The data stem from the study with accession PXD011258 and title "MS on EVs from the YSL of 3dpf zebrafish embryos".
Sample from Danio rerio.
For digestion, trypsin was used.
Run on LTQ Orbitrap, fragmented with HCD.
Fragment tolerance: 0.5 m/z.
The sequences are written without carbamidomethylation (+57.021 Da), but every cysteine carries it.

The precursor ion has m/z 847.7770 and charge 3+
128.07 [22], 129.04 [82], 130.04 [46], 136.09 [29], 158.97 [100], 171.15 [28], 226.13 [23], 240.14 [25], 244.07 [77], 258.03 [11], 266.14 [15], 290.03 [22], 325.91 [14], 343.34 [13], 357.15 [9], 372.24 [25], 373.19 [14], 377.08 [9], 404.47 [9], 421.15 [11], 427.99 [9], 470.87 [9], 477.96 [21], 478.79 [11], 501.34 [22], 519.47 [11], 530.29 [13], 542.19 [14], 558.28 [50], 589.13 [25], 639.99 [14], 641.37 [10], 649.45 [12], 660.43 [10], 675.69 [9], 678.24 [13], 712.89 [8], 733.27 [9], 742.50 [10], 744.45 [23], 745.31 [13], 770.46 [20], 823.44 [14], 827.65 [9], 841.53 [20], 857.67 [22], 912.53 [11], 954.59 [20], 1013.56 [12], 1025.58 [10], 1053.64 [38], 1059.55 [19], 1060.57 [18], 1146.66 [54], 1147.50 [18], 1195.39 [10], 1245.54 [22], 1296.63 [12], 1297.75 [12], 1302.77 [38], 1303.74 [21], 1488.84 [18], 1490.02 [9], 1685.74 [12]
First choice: (ac)-LKEGAHYLVWGVSSDLWGEKPK (0.75); LK(ac)EGAHYLVWGVSSDLWGEKPK (0.05); something else (0.20)
Protein match: Complement C3 (C3, Q2UVX4) | Taxon: Bos taurus
Peak labels (first sequence):
128.07,a1
129.04,y1-H2O
136.09,imm(Y)
158.97,imm(W)
226.13,y2-H2O
244.07,y2
266.14,b2-H2O
372.24,y3
477.96,b8^2
501.34,y4
530.29,y14^3 or y9^2
558.28,y5
639.99,b11-H2O^2
660.43,b6-H2O
678.24,b6
744.45,y6
745.31,y6 isotope
823.44,b7-H2O
841.53,b7
857.67,y7
954.59,b8
1025.58,a9
1053.64,b9
1059.55,y9
1146.66,y10
1147.50,y10 isotope
1245.54,y11
1296.63,b11
1302.77,y12
1303.74,y12 isotope
1488.84,y13
1490.02,y13 isotope